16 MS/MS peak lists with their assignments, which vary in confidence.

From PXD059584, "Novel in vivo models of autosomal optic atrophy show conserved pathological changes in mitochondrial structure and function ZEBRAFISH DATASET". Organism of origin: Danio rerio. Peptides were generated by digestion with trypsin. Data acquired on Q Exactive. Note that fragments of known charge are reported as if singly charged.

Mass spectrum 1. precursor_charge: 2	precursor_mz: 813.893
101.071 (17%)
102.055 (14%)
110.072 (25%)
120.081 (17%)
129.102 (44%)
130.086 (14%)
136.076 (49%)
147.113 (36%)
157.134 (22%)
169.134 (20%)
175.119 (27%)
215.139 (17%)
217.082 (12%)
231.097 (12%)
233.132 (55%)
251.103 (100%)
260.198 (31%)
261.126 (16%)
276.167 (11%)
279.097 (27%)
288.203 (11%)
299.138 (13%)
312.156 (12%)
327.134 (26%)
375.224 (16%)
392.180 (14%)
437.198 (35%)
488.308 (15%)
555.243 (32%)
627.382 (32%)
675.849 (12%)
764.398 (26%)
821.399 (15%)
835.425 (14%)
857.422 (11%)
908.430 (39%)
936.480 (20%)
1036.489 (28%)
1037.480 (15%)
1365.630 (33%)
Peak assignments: 233.132 a2+, 908.430 y8+, 1036.489 y9+, 175.119 y1+, 101.071 immonium Q, 261.126 b2+, 821.399 y7+, 102.055 immonium E, 312.156 b3-CH4SO+, 276.167 y2+
Likeliest peptide: M[Oxidation]IDTLQSSLESETR picked at isotope +1 [favoured, 80%]

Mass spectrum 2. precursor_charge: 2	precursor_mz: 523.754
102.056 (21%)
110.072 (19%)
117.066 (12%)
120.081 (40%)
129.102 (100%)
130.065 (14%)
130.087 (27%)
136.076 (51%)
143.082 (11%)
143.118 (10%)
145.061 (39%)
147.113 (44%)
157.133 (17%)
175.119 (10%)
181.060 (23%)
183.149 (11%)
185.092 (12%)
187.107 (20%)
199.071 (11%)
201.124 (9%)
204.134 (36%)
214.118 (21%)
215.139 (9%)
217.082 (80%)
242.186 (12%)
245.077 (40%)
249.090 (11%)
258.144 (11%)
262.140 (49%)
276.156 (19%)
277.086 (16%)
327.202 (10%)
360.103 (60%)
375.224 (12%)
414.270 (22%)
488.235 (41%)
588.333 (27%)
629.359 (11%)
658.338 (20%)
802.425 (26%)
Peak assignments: 217.082 a2+, 360.103 b3+, 262.140 y2+, 245.077 b2+, 588.333 y6+, 802.425 y8+, 102.056 immonium E, 214.118 internal AAA, 375.224 y3+, 327.202 internal AAAL
Likeliest peptide: DEDVAAALKD [secure, 99%]
Protein's organism: Danio rerio
Cleavage: one end was not made by the enzyme

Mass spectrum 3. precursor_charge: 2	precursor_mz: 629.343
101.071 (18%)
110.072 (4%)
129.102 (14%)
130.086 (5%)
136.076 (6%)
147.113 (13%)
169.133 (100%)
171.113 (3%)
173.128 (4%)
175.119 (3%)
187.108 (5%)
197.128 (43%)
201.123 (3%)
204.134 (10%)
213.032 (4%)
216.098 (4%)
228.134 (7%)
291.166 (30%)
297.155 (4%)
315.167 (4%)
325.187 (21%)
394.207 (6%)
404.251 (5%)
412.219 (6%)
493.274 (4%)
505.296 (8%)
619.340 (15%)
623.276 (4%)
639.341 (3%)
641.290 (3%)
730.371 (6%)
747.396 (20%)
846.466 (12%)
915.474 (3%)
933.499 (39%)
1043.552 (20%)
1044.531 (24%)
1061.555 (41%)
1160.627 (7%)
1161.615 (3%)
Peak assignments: 169.133 a2+, 197.128 b2+, 1061.555 y10+, 933.499 y9+, 291.166 y3+, 1044.531 y10-NH3+, 325.187 b3+, 1043.552 y10-H2O+, 747.396 y7+, 101.071 immonium Q, 619.340 y6+, 129.102 y1-H2O+, 147.113 y1+, 846.466 y8+, 204.134 y2+, 505.296 y5+, 1160.627 y11+, 228.134 internal VQ, 730.371 y7-NH3+, 394.207 b4-H2O+, 412.219 b4+, 130.086 y1-NH3+, 404.251 y4+, 187.108 y2-NH3+, 216.098 internal QS, 297.155 internal VQS-H2O, 315.167 internal VQS, 493.274 b5-H2O+, 173.128 internal IS-CO, 639.341 b6+, 201.123 internal IS
Likeliest peptide: PVQSVQNTISGK [secure, 99%]
Protein's organism: Danio rerio

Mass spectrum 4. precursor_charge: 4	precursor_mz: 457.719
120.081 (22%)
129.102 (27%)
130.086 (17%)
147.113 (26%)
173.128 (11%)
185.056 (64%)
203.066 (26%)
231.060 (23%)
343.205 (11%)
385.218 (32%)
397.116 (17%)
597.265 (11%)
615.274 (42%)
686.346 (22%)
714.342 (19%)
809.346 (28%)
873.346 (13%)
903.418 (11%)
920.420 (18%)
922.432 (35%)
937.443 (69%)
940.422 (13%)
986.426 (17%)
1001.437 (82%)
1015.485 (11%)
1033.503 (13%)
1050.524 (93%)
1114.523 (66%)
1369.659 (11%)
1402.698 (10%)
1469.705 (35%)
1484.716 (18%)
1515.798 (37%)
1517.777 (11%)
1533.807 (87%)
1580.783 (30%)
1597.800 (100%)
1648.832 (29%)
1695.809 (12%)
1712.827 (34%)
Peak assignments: none
Likeliest peptide: no confident match

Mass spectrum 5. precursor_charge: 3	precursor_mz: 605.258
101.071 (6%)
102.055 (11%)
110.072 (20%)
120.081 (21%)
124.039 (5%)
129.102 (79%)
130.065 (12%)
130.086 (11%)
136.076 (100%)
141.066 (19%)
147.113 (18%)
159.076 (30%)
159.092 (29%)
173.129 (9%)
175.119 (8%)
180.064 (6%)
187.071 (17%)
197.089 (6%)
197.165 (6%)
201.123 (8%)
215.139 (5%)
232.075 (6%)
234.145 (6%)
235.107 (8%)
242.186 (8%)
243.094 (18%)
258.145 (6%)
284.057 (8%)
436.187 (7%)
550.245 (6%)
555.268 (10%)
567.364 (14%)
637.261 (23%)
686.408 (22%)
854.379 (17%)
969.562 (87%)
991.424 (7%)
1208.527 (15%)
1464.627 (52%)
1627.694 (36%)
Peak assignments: 136.076 immonium Y, 129.102 y1-H2O+, 1464.627 y11+, 1627.694 y12+, 159.076 a2+, 159.092 immonium W, 637.261 y5+, 147.113 y1+, 187.071 b2+, 102.055 immonium E, 130.086 y1-NH3+, 555.268 internal PRWD, 436.187 y3+, 991.424 b8+, 258.145 y2-H2O+
Likeliest peptide: GEYPRWDSWSNC[Carbamidomethyl]Q[Deamidated]K [favoured, 75%]; GEYPRWDSWSN[Deamidated]C[Carbamidomethyl]QK [outside chance, 10%]
Protein's organism: Danio rerio

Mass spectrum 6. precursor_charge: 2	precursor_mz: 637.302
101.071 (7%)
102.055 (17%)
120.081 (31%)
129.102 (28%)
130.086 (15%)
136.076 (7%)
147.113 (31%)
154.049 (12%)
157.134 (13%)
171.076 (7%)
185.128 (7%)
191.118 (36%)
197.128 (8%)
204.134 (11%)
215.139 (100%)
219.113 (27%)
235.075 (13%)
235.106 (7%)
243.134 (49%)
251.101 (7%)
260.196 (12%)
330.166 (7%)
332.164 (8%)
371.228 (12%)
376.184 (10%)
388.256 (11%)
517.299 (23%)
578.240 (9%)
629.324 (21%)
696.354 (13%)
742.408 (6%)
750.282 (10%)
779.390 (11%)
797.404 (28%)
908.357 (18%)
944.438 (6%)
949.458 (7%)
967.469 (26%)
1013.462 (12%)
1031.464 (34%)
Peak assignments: 215.139 a2+, 243.134 b2+, 1031.464 y8+, 147.113 y1+, 129.102 y1-H2O+, 517.299 y4+, 102.055 immonium E, 130.086 y1-NH3+, 260.196 y2+, 1013.462 y8-H2O+, 371.228 y3-NH3+, 388.256 y3+, 330.166 b3+, 101.071 immonium Q, 136.076 immonium Y, 944.438 y7+
Likeliest peptide: LESM[Dioxidation]TYEQLK [probable, 85%]

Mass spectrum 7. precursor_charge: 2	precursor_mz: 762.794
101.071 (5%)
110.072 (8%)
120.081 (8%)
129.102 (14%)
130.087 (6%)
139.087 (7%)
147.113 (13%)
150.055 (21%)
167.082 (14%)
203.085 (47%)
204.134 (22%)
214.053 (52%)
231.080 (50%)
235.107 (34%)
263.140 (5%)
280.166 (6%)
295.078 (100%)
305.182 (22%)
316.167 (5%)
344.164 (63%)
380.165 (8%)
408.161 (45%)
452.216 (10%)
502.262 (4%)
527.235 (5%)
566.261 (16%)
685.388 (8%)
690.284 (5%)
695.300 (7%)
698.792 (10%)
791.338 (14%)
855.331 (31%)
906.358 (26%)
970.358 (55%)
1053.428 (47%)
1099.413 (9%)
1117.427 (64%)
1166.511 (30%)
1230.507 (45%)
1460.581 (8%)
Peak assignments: 295.078 b2+, 1117.427 y9+, 970.358 y8+, 1053.428 y9-CH4SO+, 1230.507 y10+, 408.161 b3+, 855.331 y7+, 1166.511 y10-CH4SO+, 906.358 y8-CH4SO+, 305.182 y3+, 204.134 y2+, 566.261 y5+, 791.338 y7-CH4SO+, 129.102 y1-H2O+, 147.113 y1+, 452.216 y4+, 1099.413 y9-H2O+, 380.165 a3+, 120.081 immonium F, 695.300 y6+, 130.087 y1-NH3+, 502.262 y5-CH4SO+
Likeliest peptide: MM[Dioxidation]LFDC[Carbamidomethyl]ENM[Oxidation]TGK [uncertain, 50%]; M[Dioxidation]MLFDC[Carbamidomethyl]ENM[Oxidation]TGK [uncertain, 40%]
Protein's organism: Danio rerio

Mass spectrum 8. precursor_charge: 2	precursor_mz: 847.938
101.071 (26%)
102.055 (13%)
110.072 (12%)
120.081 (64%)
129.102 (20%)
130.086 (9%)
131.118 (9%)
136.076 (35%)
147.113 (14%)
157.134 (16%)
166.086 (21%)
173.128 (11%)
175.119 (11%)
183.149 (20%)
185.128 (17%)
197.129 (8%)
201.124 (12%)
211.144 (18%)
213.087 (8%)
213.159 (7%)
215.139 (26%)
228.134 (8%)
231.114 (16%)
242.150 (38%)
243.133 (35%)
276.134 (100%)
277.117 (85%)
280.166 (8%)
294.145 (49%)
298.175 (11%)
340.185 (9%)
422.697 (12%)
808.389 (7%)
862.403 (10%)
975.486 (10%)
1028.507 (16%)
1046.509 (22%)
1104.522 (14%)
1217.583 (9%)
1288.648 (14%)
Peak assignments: 276.134 y2-H2O+, 277.117 y2-NH3+, 120.081 immonium F, 294.145 y2+, 242.150 internal GLA, 243.133 b2+, 215.139 a2+, 101.071 immonium Q, 166.086 y1+, 1104.522 b11+, 1288.648 b13+, 102.055 immonium E, 298.175 internal PLS, 340.185 b3+, 280.166 internal PLS-H2O
Likeliest peptide: IEPLSTGTM[Oxidation]TGLAIQF [probable, 85%]
Protein's organism: Danio rerio
Cleavage: one end was not made by the enzyme

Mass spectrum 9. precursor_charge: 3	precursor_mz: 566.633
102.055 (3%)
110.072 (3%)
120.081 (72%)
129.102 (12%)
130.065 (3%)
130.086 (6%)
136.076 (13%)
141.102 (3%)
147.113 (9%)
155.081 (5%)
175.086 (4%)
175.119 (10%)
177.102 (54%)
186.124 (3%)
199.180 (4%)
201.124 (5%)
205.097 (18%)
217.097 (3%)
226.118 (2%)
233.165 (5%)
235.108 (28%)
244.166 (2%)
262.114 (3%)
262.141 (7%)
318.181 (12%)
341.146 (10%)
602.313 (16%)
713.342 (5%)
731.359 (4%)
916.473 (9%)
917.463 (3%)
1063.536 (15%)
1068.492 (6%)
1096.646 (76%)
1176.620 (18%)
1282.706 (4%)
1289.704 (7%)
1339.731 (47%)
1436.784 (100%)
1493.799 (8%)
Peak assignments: 1436.784 b13+, 120.081 immonium F, 177.102 a2+, 1176.620 y10+, 205.097 b2+, 602.313 y6+, 1063.536 y9+, 318.181 internal GFI, 129.102 y1-H2O+, 147.113 y1+, 916.473 y8+, 1493.799 y13+, 262.141 y2+, 1289.704 y11+, 130.086 y1-NH3+, 713.342 y7-H2O+, 731.359 y7+, 102.055 immonium E, 262.114 b3+
Likeliest peptide: GFGFILFK[Carbamidomethyl]EPSGVDK [probable, 90%]
Protein's organism: Danio rerio

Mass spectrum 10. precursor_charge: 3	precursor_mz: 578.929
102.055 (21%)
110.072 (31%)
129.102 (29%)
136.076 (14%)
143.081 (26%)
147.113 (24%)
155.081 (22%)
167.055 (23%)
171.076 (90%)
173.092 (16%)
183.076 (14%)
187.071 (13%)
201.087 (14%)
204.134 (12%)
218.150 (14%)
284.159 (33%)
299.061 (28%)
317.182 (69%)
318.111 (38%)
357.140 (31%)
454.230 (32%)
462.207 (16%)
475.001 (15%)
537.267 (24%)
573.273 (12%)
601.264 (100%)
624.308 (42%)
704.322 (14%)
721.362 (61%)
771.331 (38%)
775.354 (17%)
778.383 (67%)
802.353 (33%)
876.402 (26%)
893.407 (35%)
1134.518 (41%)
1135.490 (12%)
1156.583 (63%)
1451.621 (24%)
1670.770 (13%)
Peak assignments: 802.353 y17++, 129.102 y1-H2O+, 876.402 y8+, 147.113 y1+, 102.055 a1+, 775.354 y7+, 173.092 a2+, 201.087 b2+, 183.076 b2-H2O+, 704.322 y6+
Likeliest peptide: EAEGGEAAAATAENGEQK picked at isotope +2 [probable, 90%]
Protein's organism: Danio rerio

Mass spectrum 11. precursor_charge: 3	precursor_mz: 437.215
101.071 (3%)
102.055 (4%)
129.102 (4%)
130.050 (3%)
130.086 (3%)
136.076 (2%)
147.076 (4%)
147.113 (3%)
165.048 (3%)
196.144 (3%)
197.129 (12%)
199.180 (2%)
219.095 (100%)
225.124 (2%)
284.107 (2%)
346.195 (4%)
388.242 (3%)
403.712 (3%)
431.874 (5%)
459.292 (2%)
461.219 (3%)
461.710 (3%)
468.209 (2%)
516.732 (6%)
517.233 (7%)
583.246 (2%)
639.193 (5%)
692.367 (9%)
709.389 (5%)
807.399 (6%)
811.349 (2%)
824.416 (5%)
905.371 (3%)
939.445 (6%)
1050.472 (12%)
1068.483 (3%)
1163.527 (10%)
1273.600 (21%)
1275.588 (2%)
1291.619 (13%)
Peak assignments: 1050.472 y9-H2O+, 1163.527 b10+, 939.445 y8+, 807.399 y7-NH3+, 824.416 y7+, 639.193 b5+, 129.102 y1-H2O+, 102.055 immonium E, 101.071 a1+, 147.113 y1+, 130.086 y1-NH3+, 461.710 y8-NH3++, 1068.483 y9+, 461.219 y8-H2O++, 403.712 y7-H2O++, 225.124 b2-NH3+, 459.292 y4+, 468.209 b4-H2O+
Likeliest peptide: QLEDDLVALQK with a calcium ion in place of two protons (+37.947 Da) (unlocalised) [probable, 90%]
Protein's organism: Danio rerio

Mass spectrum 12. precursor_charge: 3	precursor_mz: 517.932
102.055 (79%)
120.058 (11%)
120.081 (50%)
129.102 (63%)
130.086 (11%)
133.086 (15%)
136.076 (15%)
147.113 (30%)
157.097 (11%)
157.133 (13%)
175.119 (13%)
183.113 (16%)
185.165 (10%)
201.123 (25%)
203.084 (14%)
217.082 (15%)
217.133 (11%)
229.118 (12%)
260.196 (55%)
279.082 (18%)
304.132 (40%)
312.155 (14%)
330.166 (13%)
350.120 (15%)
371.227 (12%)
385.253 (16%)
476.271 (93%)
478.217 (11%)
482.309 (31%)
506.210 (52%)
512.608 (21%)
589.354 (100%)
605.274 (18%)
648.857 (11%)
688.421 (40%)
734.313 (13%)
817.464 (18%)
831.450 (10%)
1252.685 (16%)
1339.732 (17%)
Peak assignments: 589.354 y5+, 476.271 y4+, 102.055 immonium E, 129.102 a2+, 260.196 y2+, 506.210 b5+, 304.132 b3+, 688.421 y6+, 147.113 y1+, 201.123 internal IS, 817.464 y7+, 279.082 internal M[Oxidation]M, 605.274 b6+, 183.113 internal IS-H2O, 350.120 internal M[Oxidation]MA, 217.082 internal SE, 203.084 internal MA, 312.155 internal ISE-H2O, 330.166 internal ISE, 734.313 b7+, 229.118 internal VE, 371.227 y3-H2O+, 130.086 y1-NH3+, 157.097 b2+, 478.217 a5+
Likeliest peptide: GVM[Oxidation]MAVEEVISELK picked at isotope +1 [probable, 95%]
Protein's organism: Danio rerio

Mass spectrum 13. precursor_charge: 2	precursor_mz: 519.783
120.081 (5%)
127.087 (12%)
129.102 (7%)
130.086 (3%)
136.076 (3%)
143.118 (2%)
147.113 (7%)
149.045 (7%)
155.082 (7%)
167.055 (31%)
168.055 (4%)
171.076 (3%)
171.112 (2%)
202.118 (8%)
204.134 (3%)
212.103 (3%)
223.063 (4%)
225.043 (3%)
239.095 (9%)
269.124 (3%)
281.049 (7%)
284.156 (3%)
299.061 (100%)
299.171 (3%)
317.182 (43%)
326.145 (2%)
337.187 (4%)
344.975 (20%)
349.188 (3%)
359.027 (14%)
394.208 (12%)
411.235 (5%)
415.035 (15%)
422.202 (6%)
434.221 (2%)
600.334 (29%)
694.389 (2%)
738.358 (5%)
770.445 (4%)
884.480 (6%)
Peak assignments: 317.182 y3+, 600.334 y6+, 127.087 a2+, 129.102 y1-H2O+, 155.082 b2+, 147.113 y1+, 422.202 b5-NH3+, 884.480 y9+, 770.445 y8+, 204.134 y2+, 299.171 y3-H2O+, 130.086 y1-NH3+, 269.124 b3+, 326.145 b4+
Likeliest peptide: GPNGLP[Oxidation]GLP[Oxidation]GK [favoured, 70%]

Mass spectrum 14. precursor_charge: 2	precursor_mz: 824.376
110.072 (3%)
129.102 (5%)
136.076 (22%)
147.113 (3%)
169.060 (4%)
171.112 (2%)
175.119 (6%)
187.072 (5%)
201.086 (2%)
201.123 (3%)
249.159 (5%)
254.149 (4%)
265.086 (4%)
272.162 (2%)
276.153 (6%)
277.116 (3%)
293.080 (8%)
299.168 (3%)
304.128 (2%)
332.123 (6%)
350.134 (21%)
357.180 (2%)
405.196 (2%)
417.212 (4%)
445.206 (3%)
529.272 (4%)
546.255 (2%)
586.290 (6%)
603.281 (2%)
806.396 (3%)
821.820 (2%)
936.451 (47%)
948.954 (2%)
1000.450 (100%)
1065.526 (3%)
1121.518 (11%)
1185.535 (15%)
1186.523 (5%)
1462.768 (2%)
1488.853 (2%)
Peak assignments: 1000.450 y10+, 936.451 y10-CH4SO+, 136.076 immonium Y, 350.134 b3+, 1185.535 y12+, 586.290 y6+, 175.119 y1+, 332.123 b3-H2O+, 187.072 b2+, 529.272 y5+, 169.060 b2-H2O+, 445.206 b4-H2O+, 171.112 internal IG
Likeliest peptide: EGYIGQP[Oxidation]GPM[Oxidation]GPP[Oxidation]GSR [outside chance, 30%]; EGYIGQP[Oxidation]GP[Oxidation]MGPP[Oxidation]GSR [outside chance, 5%]

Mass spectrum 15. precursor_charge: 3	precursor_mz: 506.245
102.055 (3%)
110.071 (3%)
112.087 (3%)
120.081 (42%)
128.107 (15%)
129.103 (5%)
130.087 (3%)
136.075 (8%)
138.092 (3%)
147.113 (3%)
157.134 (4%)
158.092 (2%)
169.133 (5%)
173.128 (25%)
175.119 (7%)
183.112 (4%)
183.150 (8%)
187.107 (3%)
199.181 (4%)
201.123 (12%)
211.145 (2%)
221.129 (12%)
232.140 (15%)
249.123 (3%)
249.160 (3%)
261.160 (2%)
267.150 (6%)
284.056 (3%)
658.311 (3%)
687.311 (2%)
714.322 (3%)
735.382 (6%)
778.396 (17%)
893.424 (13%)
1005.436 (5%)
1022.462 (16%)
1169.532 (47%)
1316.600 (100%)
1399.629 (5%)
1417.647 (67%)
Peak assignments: 1316.600 y10+, 1417.647 y11+, 1169.532 y9+, 120.081 immonium F, 173.128 a2+, 778.396 y6+, 1022.462 y8+, 232.140 y2+, 893.424 y7+, 201.123 b2+, 221.129 internal TF-CO, 175.119 y1+, 1005.436 y8-NH3+, 1399.629 y11-H2O+, 183.112 b2-H2O+, 102.055 immonium E, 249.123 internal TF, 112.087 immonium R-NH3, 158.092 y1-NH3+
Likeliest peptide: VTFFEDRN[Deamidated]FQGR [favoured, 65%]; VTFFEDRNFQ[Deamidated]GR [outside chance, 30%]

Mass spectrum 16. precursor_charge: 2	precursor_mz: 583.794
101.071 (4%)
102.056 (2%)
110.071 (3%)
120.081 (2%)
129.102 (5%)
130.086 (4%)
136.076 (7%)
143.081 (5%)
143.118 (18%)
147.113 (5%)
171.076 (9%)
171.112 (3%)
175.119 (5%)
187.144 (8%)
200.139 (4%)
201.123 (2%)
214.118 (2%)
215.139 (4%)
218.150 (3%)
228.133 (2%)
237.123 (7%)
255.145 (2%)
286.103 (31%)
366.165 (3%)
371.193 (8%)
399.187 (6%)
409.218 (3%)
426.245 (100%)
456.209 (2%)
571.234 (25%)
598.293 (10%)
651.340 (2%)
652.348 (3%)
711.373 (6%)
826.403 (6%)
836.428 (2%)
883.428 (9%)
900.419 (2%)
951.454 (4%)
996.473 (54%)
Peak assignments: 426.245 y4+, 996.473 y10+, 286.103 internal P[Oxidation]GD, 571.234 internal P[Oxidation]GDLGD, 143.118 a2+, 598.293 y6+, 883.428 y9+, 171.076 internal P[Oxidation]G, 711.373 y7+, 399.187 internal LP[Oxidation]GD, 826.403 y8+, 175.119 y1+, 143.081 internal P[Oxidation]G-CO, 171.112 b2+, 409.218 y4-NH3+, 456.209 b5+, 255.145 y2-NH3+
Likeliest peptide: GLP[Oxidation]GDLGDPGPR [probable, 90%]
Protein's organism: Danio rerio